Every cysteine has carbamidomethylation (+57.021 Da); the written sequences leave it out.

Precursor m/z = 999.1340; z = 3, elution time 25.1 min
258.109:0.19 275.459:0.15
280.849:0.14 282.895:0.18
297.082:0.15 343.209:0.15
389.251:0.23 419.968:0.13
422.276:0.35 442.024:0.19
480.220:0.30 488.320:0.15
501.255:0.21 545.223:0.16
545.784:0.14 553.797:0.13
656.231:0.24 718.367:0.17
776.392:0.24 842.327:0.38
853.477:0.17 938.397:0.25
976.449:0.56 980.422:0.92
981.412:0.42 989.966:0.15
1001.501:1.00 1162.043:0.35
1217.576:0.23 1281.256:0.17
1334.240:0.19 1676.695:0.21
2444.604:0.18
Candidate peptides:
  AADTGEKPPVKPQDNDDSEPQGQSDTIR (confidence 0.90)
Molecular formula: C122H195N37O51
Calculated monoisotopic mass: 2994.3803 Da
Cleavages seen: 8 of 27
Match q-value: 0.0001
Species: Sparus aurata
Identified fragments:
1001.501,y9
1162.043,y21++
422.276,int KPPV
776.392,y7
1217.576,y11
389.251,y3
1676.695,y15
501.255,y9++
258.109,b3
545.223,b6

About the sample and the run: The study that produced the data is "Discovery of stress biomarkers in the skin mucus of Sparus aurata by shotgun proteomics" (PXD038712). The biological source of the sample is Sparus aurata. Cleavage enzyme: trypsin. MS used: Q Exactive.